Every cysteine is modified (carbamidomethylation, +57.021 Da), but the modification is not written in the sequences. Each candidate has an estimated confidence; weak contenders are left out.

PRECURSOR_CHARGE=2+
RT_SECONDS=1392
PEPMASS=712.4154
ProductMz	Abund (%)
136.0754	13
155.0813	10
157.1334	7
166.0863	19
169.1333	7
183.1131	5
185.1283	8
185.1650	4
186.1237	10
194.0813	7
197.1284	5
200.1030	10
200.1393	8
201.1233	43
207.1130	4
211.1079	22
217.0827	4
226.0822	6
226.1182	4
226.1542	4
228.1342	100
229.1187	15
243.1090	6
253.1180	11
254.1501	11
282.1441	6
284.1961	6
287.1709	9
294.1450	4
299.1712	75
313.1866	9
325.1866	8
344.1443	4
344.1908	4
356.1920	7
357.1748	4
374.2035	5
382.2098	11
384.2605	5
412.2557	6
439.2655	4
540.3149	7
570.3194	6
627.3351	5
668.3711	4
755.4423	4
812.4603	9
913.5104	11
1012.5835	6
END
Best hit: VQAIVTGKGPVQNL
Assignment confidence: 99%
Chemical formula: C63H110N18O19
Precursor error: -2.3 ppm
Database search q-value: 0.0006
Neutral mass: 1422.816 Da
Ions assigned:
* 374.2035 = y_3+
* 570.3194 = y_5+
* 755.4423 = y_7+
* 812.4603 = y_8+
* 913.5104 = y_9+
* 1012.5835 = y_10+
* 228.1342 = b_2+
* 299.1712 = b_3+
* 412.2557 = b_4+
* 229.1187 = y_2-NH3+
* 356.1920 = y_3-H2O+
* 357.1748 = y_3-NH3+
* 211.1079 = b_2-NH3+
* 282.1441 = b_3-NH3+
* 200.1393 = a_2+
* 384.2605 = a_4+
* 155.0813 = int(GP)
* 157.1334 = int(AI-CO)
* 169.1333 = int(PV-CO)
* 183.1131 = int(VT-H2O)
* 185.1283 = int(AI)
* 186.1237 = int(GK)
* 197.1284 = int(PV)
* 200.1030 = int(QA)
* 201.1233 = int(VT)
* 243.1090 = int(QN)
* 254.1501 = int(GPV)
* 284.1961 = int(AIV)
* 287.1709 = int(TGK)
* 313.1866 = int(QAI)
* 325.1866 = int(PVQ)
* 344.1908 = int(TGKG)
* 382.2098 = int(GPVQ)

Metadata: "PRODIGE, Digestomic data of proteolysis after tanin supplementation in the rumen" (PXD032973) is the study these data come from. Organism of origin: Medicago x varia. There was no protease digestion in this experiment.